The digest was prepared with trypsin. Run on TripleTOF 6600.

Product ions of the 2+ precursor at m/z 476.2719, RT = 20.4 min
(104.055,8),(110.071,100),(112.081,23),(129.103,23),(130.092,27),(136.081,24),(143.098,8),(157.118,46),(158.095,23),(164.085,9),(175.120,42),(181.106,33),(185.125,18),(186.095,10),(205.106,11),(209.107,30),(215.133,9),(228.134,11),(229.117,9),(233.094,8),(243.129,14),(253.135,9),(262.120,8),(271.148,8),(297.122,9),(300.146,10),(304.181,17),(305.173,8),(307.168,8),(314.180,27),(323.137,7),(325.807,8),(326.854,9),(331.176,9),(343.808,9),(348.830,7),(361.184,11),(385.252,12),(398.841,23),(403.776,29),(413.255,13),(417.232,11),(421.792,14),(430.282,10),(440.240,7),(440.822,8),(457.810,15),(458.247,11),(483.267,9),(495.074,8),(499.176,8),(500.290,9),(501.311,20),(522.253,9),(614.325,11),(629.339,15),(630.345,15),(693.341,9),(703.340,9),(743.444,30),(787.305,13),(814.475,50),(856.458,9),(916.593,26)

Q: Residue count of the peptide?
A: 9 amino acid residues.

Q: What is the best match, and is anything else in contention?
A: {"HALEAVGVR": 0.99}

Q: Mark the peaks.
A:
110.071: immonium H
814.475: y8+
175.120: y1+
181.106: a2+
209.107: b2+
743.444: y7+
314.180: y3-NH3+
158.095: y1-NH3+
501.311: y5+
304.181: b3-H2O+
630.345: y6+
413.255: y4-NH3+
228.134: internal AVG
430.282: y4+
307.168: y6-NH3++

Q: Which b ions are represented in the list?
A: b2.

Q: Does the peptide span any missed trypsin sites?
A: The peptide contains none.

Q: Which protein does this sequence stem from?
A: Succinate--CoA ligase [ADP-forming] subunit alpha (sucD, Q8NMK8), residues 267 to 275.